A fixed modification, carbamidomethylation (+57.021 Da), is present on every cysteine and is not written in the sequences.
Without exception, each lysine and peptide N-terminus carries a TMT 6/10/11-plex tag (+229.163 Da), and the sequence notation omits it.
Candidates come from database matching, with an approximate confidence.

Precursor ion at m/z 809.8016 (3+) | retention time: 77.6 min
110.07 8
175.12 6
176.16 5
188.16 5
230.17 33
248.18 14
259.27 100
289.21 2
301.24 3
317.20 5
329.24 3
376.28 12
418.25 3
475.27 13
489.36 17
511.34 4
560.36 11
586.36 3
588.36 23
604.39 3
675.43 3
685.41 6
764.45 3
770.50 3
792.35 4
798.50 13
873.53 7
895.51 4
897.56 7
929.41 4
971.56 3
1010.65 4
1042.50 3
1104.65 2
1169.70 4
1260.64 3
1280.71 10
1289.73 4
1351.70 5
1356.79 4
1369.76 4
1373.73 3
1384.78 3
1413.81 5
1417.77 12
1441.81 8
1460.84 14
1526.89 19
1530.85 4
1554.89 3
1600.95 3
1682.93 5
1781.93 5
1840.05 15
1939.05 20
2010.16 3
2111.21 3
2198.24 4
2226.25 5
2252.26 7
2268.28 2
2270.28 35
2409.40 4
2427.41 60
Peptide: no peptide assigned
Measured neutral mass: 2426.383 Da

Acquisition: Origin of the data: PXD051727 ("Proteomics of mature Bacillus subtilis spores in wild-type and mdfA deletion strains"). Organism(s): Bacillus subtilis PY79. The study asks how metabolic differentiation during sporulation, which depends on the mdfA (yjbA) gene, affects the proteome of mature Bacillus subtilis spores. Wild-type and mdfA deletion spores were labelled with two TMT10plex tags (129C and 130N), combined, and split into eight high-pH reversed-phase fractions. The digest was prepared with trypsin. The mass spectrometer was Orbitrap Fusion.